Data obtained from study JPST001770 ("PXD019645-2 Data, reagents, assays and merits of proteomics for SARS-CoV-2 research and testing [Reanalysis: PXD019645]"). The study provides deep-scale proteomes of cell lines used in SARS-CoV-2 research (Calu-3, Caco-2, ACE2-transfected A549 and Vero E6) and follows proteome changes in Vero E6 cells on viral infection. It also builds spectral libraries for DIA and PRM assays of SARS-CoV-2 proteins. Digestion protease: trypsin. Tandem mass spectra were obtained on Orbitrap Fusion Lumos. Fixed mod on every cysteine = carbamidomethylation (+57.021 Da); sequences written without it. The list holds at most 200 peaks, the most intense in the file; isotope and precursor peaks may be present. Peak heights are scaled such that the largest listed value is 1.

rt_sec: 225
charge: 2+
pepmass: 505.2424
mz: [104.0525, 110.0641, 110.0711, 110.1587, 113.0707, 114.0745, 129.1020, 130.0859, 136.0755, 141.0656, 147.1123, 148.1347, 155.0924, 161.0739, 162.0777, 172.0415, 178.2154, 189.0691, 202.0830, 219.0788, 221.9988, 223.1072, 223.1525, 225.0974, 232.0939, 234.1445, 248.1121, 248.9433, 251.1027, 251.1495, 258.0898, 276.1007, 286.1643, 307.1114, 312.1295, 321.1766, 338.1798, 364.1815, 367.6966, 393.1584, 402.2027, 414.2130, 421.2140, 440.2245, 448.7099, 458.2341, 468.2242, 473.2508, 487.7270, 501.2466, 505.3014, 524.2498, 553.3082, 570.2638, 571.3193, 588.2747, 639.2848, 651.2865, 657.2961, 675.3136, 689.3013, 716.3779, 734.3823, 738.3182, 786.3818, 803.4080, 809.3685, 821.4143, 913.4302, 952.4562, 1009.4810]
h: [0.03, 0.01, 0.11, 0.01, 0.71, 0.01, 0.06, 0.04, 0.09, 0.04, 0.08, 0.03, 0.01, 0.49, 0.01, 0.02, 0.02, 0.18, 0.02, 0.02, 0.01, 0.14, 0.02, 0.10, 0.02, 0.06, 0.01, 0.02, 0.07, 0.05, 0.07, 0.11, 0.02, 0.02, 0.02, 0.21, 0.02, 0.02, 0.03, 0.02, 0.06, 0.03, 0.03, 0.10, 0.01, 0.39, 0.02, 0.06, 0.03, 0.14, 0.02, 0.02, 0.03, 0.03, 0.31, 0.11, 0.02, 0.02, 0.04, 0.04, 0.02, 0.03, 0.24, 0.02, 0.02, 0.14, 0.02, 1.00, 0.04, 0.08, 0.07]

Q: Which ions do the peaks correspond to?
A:
m/z 104.0525: Imm-M
m/z 110.0711: Imm-H
m/z 129.1020: y1-18
m/z 130.0859: y1-17
m/z 136.0755: Imm-Y
m/z 147.1123: y1
m/z 161.0739: a2
m/z 162.0777: a2 M+1
m/z 189.0691: b2
m/z 219.0788: int MS
m/z 223.1072: int SY-28
m/z 225.0974: int HS
m/z 234.1445: y2
m/z 251.1027: int SY
m/z 251.1495: int LH
m/z 258.0898: b3-18
m/z 276.1007: b3
m/z 286.1643: y5^2
m/z 312.1295: int HSS
m/z 321.1766: y3
m/z 338.1798: int LHS
m/z 367.6966: y6^2
m/z 402.2027: y7-18^2
m/z 414.2130: int YLH
m/z 440.2245: y4-18
m/z 458.2341: y4
m/z 501.2466: int SYLH
m/z 553.3082: y5-18
m/z 571.3193: y5
m/z 689.3013: b6
m/z 716.3779: y6-18
m/z 734.3823: y6
m/z 803.4080: y7-18
m/z 821.4143: y7
m/z 952.4562: y8
m/z 1009.4810: p

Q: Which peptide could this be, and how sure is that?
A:
- GMSYLHSSK | high

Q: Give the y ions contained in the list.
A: y1, y2, y3, y4, y5, y6, y7 and y8.

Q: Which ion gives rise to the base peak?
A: Ion y7 is the peak at m/z 821.4143: the last 7 residues (SYLHSSK), charge 1+.

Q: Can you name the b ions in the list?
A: b2, b3 and b6.

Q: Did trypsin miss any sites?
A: There are none.